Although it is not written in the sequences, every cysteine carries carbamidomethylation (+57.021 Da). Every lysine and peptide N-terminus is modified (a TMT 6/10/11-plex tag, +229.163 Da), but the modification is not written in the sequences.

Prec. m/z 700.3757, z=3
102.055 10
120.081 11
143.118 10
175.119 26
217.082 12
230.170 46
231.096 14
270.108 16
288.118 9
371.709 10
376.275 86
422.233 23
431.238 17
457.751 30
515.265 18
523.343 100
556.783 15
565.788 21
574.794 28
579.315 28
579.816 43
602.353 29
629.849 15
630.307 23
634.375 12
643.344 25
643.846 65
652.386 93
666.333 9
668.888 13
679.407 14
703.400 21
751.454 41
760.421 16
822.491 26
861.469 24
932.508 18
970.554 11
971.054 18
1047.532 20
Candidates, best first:
1. LAGMTGTADTEAVEFK: secure
Modifications: only the fixed ones
Calculated mass: 2098.1022 Da
Bonds covered: 11 of 15
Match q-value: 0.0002
Explained peaks: 376.275 is y1 +K; 523.343 is y2 +F; 652.386 is y3 +E; 751.454 is y4 +V; 822.491 is y5 +A; 602.353 is b4; 703.400 is b5 +T; 760.421 is b6 +G; 861.469 is b7 +T; 932.508 is b8 +A; 1047.532 is b9 +D; 634.375 is y3-H2O; 217.082 is internal-DT; 231.096 is internal-TE; 270.108 is internal-TAD-H2O; 288.118 is internal-TAD; 102.055 is imm E; 120.081 is imm F; 230.170 is whole tag

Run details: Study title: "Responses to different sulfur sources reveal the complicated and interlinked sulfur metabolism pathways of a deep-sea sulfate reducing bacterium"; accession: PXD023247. The sample was sourced from Oceanidesulfovibrio marinus. The proteins were cleaved with trypsin. Measured on Q Exactive Plus (HCD).